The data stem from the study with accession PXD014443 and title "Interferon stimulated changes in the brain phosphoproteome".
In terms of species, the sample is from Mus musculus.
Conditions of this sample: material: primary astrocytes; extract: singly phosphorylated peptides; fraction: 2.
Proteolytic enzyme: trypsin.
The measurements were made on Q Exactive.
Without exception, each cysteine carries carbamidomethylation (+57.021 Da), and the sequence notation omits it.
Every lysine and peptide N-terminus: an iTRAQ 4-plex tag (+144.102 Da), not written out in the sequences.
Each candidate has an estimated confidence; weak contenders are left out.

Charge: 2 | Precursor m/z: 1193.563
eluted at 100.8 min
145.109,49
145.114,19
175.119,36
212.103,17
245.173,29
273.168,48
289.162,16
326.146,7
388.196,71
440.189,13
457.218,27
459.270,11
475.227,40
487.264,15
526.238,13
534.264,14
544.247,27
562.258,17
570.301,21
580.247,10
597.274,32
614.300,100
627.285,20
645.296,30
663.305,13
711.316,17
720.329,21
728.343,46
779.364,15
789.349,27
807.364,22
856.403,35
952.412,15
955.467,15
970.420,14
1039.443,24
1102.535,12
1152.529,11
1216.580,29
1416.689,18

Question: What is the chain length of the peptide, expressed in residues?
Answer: 20 amino acid residues.

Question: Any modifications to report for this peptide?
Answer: No modifications to list.

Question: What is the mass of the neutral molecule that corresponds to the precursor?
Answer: Take the m/z, subtract 1.00728, multiply what remains by 2, and you get 2385.111 Da.

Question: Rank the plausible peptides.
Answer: QDSSTGSYSINFVQNPNNNR (99%)

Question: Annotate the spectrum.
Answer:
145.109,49 tag ion
145.114,19 ?
175.119,36 y1
212.103,17 int NP
245.173,29 a1
273.168,48 b1
289.162,16 y2
326.146,7 int NPN
388.196,71 b2
440.189,13 int NPNN
457.218,27 b3-H2O
459.270,11 ?
475.227,40 b3
487.264,15 ?
526.238,13 ?
534.264,14 a4
544.247,27 b4-H2O
562.258,17 b4
570.301,21 ?
580.247,10 ?
597.274,32 y5-NH3
614.300,100 y5
627.285,20 ?
645.296,30 b5-H2O
663.305,13 b5
711.316,17 y6-NH3
720.329,21 b6
728.343,46 y6
779.364,15 a7
789.349,27 b7-H2O
807.364,22 b7
856.403,35 y7
952.412,15 b8-H2O
955.467,15 y8
970.420,14 b8
1039.443,24 b9-H2O
1102.535,12 y9
1152.529,11 b10-H2O
1216.580,29 y10
1416.689,18 y12

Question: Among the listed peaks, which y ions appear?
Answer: y1, y2, y5, y6, y7, y8, y9, y10 and y12.

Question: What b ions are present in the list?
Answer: b1, b2, b3, b4, b5, b6, b7 and b8.

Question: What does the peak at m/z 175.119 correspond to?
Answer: The identity of the m/z 175.119 peak is y1: the last residue (R), charge 1+.